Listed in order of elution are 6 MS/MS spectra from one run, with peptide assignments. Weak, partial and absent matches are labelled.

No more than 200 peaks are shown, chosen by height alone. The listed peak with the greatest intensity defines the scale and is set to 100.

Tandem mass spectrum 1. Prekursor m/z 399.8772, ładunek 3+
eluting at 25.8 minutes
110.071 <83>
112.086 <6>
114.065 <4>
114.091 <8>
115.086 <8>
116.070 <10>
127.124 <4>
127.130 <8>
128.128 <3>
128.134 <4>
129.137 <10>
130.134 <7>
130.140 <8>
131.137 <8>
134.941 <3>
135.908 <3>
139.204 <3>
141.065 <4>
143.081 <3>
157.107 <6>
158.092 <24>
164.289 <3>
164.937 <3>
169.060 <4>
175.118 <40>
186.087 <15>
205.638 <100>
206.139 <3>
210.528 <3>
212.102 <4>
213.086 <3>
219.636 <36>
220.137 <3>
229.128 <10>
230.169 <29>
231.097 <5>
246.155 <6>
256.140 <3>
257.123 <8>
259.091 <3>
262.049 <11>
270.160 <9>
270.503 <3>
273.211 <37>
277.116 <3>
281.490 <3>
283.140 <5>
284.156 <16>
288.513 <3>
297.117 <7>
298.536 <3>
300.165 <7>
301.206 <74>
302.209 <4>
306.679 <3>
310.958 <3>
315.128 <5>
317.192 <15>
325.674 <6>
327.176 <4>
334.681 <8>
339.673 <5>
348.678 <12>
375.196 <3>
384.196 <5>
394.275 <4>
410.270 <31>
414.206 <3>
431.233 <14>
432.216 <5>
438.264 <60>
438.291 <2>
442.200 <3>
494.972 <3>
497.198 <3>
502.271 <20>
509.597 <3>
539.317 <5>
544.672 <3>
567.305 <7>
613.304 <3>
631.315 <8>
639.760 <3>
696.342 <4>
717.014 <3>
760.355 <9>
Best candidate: (tmt)-AHEEANAAR (almost certain)
Assigned peaks: 175.118 [y1 +R], 246.155 [y2 +A], 317.192 [y3 +A], 431.233 [y4 +N], 502.271 [y5 +A], 631.315 [y6 +E], 760.355 [y7 +E], 301.206 [b1 +(tmt)-A], 438.264 [b2 +H], 219.636 [b2^2], 567.305 [b3 +E], 284.156 [b3^2], 696.342 [b4 +E], 348.678 [b4^2], 384.196 [b5^2 +A], 157.107 [y1-H2O], 158.092 [y1-NH3], 229.128 [y2-NH3], 300.165 [y3-NH3], 414.206 [y4-NH3], 613.304 [y6-H2O], 339.673 [b4-H2O^2], 432.216 [b6-H2O^2], 273.211 [a1], 410.270 [a2], 539.317 [a3], 115.086 [internal AA-CO], 143.081 [internal AA], 186.087 [internal AN], 231.097 [internal EE-CO], 257.123 [internal ANA], 259.091 [internal EE], 297.117 [internal EAN-H2O], 315.128 [internal EAN], 110.071 [immonium H], 112.086 [immonium R-NH3], 230.169 [cleaved tag], 127.124 [reporter ion], 127.130 [reporter ion], 128.128 [reporter ion], 128.134 [reporter ion], 129.137 [reporter ion], 130.134 [reporter ion], 130.140 [reporter ion], 131.137 [reporter ion], 220.137 [b2^2 13C], 302.209 [b1 13C]

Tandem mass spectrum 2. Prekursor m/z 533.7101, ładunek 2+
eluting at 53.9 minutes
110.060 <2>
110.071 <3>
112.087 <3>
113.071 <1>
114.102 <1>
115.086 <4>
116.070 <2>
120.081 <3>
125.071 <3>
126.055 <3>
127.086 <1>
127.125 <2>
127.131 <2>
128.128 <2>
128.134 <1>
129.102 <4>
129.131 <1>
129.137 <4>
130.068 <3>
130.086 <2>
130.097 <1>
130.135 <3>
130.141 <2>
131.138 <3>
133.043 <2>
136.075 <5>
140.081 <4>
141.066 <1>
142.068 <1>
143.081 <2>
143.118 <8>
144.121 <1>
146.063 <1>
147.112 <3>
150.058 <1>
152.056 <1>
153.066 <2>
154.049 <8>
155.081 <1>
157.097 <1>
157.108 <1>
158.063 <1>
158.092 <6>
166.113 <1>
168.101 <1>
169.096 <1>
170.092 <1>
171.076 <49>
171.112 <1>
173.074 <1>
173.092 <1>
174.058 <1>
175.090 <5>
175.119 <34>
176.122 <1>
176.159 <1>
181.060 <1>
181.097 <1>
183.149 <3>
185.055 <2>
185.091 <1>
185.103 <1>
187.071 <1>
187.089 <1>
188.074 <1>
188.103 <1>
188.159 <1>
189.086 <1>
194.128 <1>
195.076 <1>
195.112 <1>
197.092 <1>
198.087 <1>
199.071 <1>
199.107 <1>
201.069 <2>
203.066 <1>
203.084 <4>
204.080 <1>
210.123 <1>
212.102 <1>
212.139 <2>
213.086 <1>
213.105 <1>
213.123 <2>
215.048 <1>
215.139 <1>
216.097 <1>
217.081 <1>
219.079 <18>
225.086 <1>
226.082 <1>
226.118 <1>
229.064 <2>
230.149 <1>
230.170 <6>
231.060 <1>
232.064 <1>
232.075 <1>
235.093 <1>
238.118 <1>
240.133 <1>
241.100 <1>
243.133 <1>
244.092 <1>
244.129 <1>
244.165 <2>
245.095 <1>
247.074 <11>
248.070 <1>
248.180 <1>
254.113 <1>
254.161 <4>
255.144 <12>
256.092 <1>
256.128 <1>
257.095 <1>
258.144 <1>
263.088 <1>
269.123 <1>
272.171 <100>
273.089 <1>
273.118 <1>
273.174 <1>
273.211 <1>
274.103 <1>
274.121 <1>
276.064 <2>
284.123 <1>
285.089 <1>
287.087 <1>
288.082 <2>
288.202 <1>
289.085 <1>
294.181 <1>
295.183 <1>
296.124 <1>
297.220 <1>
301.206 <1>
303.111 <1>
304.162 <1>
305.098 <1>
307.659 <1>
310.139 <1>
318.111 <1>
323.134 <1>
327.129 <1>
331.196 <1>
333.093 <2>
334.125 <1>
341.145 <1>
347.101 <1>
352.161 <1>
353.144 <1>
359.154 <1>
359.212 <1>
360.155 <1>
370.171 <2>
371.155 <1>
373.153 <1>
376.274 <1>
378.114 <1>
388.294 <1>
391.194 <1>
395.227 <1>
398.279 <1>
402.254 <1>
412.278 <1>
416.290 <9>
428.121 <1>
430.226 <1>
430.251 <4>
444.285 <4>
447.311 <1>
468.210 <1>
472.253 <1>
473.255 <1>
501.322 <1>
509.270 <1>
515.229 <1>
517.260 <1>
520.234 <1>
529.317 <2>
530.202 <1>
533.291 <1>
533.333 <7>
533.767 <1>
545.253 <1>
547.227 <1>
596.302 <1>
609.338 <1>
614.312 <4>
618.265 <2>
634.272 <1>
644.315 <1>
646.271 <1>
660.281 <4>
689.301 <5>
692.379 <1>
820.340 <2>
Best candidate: no reliable match

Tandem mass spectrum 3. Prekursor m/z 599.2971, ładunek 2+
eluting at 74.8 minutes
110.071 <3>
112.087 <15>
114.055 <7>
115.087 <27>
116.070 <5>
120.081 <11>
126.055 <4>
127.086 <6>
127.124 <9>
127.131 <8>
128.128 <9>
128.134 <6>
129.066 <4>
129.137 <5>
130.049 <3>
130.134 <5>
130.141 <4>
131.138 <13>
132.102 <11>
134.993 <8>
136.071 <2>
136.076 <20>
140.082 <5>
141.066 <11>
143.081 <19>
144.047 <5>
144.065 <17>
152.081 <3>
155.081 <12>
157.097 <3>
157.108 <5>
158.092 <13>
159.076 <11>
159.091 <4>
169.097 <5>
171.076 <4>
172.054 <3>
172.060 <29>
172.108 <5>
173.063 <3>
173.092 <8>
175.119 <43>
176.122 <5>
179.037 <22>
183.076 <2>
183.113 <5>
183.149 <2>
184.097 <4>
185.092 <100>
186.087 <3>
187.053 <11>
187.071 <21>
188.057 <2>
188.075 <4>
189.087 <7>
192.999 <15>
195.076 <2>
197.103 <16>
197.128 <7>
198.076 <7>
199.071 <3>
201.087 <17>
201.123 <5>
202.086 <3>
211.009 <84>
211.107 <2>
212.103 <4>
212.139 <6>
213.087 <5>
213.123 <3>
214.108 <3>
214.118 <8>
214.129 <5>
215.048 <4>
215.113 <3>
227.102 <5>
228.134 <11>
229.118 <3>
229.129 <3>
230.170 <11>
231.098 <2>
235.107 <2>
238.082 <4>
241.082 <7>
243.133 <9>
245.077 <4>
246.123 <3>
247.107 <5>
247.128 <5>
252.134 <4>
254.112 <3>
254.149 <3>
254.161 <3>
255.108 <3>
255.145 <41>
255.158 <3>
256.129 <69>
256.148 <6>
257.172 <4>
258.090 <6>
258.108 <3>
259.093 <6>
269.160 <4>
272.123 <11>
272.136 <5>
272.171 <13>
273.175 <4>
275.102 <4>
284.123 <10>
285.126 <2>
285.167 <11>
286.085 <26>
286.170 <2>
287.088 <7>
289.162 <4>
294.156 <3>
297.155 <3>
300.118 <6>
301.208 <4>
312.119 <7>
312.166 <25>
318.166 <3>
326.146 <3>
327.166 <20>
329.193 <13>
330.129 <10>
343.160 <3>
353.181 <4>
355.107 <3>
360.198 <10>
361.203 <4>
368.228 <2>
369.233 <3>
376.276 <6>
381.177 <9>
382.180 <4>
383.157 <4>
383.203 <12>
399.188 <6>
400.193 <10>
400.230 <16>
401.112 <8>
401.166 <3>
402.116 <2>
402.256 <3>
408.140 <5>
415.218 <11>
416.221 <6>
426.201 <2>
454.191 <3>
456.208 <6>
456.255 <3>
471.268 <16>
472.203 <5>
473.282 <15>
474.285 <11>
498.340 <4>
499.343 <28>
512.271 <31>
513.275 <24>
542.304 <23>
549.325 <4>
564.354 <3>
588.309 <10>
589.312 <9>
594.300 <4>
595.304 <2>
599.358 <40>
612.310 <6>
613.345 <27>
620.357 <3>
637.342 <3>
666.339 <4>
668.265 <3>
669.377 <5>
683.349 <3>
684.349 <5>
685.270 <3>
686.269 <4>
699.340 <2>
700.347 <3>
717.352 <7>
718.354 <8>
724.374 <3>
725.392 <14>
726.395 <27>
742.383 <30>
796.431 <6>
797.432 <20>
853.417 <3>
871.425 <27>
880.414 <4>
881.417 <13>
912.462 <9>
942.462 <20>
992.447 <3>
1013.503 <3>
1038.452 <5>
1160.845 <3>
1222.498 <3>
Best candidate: (ac)-AAAAEEAAAAGPR (almost certain)
Assigned peaks: 175.119 [y1 +R], 272.171 [y2 +P], 329.193 [y3 +G], 400.230 [y4 +A], 471.268 [y5 +A], 542.304 [y6 +A], 613.345 [y7 +A], 742.383 [y8 +E], 871.425 [y9 +E], 942.462 [y10 +A], 1013.503 [y11 +A], 114.055 [b1 +(ac)-A], 185.092 [b2 +A], 256.129 [b3 +A], 327.166 [b4 +A], 456.208 [b5 +E], 157.108 [y1-H2O], 158.092 [y1-NH3], 254.161 [y2-H2O], 255.145 [y2-NH3], 312.166 [y3-NH3], 383.203 [y4-NH3], 724.374 [y8-H2O], 853.417 [y9-H2O], 157.097 [a2], 228.134 [a3], 214.118 [internal AAA], 254.112 [internal AAE-H2O], 272.123 [internal AAE], 297.155 [internal AAGP], 312.119 [internal AEE-H2O], 330.129 [internal AEE], 343.160 [internal AAAE], 401.166 [internal AAEE], 112.087 [immonium R-NH3], 127.124 [reporter ion], 127.131 [reporter ion], 128.128 [reporter ion], 128.134 [reporter ion], 129.137 [reporter ion], 130.134 [reporter ion], 130.141 [reporter ion], 131.138 [reporter ion], 176.122 [y1 13C], 256.148 [y2-NH3 13C], 273.175 [y2 13C]

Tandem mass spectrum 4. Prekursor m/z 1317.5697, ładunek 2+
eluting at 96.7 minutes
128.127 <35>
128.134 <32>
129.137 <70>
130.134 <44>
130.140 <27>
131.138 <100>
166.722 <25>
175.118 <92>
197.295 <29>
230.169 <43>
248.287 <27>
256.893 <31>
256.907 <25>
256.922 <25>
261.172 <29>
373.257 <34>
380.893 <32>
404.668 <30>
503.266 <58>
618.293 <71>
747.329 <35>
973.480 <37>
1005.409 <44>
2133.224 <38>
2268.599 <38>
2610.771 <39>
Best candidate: (tmt)-TGDDEEEPEDADENAEEELLR (highly likely)
Assigned peaks: 175.118 [y1 +R], 973.480 [y8], 503.266 [b3 +(tmt)-TGD], 618.293 [b4 +D], 747.329 [b5 +E], 1005.409 [b7 +EE], 230.169 [cleaved tag], 128.127 [reporter ion], 128.134 [reporter ion], 129.137 [reporter ion], 130.134 [reporter ion], 130.140 [reporter ion], 131.138 [reporter ion]

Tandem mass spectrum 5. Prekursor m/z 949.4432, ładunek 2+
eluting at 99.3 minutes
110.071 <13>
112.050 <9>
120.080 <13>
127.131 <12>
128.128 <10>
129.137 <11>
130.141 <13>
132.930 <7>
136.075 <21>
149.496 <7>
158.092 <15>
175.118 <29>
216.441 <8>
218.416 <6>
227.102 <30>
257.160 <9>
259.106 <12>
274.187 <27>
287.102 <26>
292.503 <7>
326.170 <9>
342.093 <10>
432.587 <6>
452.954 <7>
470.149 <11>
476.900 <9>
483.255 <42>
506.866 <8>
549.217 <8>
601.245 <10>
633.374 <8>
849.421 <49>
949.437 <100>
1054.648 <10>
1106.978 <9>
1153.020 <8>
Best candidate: none found

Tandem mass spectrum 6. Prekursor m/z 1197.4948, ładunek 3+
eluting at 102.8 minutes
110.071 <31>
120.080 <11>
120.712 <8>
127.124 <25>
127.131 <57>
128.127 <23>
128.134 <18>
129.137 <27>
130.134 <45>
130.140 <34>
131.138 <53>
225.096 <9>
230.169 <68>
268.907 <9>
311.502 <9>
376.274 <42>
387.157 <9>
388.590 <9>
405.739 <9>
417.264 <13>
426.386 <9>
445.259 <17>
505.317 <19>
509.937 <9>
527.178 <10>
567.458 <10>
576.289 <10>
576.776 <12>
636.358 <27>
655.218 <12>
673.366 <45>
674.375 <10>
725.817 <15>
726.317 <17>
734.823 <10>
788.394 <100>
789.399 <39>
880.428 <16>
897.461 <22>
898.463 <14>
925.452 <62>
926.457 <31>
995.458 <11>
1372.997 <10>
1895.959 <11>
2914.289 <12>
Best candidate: (tmt)-SQLDDHPES(ph)DDEENFIDANDDEDMEK(tmt) (highly likely)
Assigned peaks: 376.274 [y1 +K(tmt)], 505.317 [y2 +E], 636.358 [y3 +M], 880.428 [y5 +ED], 995.458 [y6 +D], 445.259 [b2 +(tmt)-SQ], 673.366 [b4 +LD], 788.394 [b5 +D], 925.452 [b6 +H], 725.817 [b11-H3PO4^2], 417.264 [a2], 897.461 [a6], 110.071 [immonium H], 120.080 [immonium F], 230.169 [cleaved tag], 127.124 [reporter ion], 127.131 [reporter ion], 128.127 [reporter ion], 128.134 [reporter ion], 129.137 [reporter ion], 130.134 [reporter ion], 130.140 [reporter ion], 131.138 [reporter ion], 674.375 [b4 13C], 726.317 [b11-H3PO4^2 13C], 789.399 [b5 13C], 898.463 [a6 13C], 926.457 [b6 13C]

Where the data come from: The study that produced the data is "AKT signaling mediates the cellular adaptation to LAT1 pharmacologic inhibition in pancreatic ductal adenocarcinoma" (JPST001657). This one is from Homo sapiens. The study asks how pancreatic cancer cells adapt to pharmacologic inhibition of the amino acid transporter LAT1. MIA PaCa-2 cells were treated with the LAT1 inhibitor JPH203, and a second experiment combined it with the AKT inhibitor MK-2206. Each experiment is one TMT-multiplexed set: the phosphoproteomics set was enriched by IMAC and run as several fractions, and the combination set was run as two runs. Experimental condition: strain: MIA PaCa-2; material: cells. Digest: trypsin. Spectra were acquired on Q Exactive.